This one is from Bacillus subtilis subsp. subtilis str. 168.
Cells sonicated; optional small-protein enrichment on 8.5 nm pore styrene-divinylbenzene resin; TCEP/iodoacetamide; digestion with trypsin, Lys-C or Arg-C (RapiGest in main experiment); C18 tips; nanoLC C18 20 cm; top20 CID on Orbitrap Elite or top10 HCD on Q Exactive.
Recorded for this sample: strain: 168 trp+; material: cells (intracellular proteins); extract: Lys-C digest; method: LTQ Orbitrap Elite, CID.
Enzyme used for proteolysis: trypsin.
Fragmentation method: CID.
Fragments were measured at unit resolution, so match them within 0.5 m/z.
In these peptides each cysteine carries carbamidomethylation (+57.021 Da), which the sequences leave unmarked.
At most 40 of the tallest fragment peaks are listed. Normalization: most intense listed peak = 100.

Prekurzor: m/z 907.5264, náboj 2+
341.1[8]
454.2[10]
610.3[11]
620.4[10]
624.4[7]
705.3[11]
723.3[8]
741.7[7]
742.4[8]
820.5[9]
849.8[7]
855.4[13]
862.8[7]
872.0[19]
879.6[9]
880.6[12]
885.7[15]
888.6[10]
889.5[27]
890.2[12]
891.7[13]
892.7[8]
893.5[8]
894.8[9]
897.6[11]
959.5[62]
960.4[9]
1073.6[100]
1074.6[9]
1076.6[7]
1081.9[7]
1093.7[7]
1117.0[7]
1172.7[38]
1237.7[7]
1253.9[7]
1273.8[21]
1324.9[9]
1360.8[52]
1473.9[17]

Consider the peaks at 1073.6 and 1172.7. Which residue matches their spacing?
Gap 99.1: valine (V), residue mass 99.1.

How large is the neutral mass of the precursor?
(m/z − 1.00728) × 2 = 1813.038 Da.

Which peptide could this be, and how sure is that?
{"IGAVISTVNPEIAFAAIK": "99%"}

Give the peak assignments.
341.1	b4
454.2	b5
620.4	y6
624.4	b7-H2O
855.4	b9
959.5	y9
960.4	y9 M+1
1073.6	y10
1074.6	y10 M+1
1172.7	y11
1237.7	a13
1273.8	y12
1360.8	y13
1473.9	y14

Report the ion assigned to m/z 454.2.
The ion observed at m/z 454.2 is b5. It represents the first 5 residues (IGAVI), charge 1+.

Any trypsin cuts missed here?
There are none.

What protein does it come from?
N-acetylglucosaminyldiphosphoundecaprenol N-acetyl-beta-D-mannosaminyltransferase (tagA, P27620), residues 32 to 49.

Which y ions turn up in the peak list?
y6, y9, y10, y11, y12, y13 and y14.